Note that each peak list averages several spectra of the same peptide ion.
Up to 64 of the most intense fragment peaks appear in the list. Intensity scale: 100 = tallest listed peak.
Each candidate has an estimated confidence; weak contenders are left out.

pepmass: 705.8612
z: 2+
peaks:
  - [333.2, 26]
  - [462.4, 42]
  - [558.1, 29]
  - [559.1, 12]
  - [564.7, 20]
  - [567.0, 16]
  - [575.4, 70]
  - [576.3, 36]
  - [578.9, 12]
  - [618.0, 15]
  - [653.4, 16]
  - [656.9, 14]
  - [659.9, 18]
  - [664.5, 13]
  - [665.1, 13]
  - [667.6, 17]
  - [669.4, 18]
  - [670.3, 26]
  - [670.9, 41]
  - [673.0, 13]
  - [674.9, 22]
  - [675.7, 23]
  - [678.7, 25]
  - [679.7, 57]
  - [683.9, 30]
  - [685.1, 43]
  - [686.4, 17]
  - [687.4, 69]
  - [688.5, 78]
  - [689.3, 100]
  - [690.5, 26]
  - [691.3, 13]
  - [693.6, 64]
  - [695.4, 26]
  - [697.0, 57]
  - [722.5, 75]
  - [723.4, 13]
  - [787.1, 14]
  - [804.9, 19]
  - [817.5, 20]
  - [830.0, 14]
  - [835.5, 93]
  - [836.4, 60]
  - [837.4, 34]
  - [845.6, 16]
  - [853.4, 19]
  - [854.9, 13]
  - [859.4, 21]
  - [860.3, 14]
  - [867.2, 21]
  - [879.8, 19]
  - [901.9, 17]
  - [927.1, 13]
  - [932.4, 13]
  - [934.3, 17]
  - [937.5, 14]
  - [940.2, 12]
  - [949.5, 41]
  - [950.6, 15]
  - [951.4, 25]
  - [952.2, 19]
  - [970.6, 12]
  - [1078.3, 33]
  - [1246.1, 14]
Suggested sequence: Q[Gln->pyro-Glu]YDSVLFLESVK [99%]
Monoisotopic mass: 1409.7078 Da; Backbone bonds with an ion: 5 of 11
Identified fragments: 333.2 (y3), 462.4 (y4), 575.4 (y5), 689.3 (b6), 697.0 (precursor-H2O 2+), 722.5 (y6), 723.4 (y6 isotope), 817.5 (y7-H2O), 835.5 (y7), 932.4 (b8-NH3), 949.5 (b8), 950.6 (b8 isotope)

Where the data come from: The sample was prepared from Schizosaccharomyces pombe. Ion dissociation was performed by CID. Fragment m/z values are accurate only to about 0.5.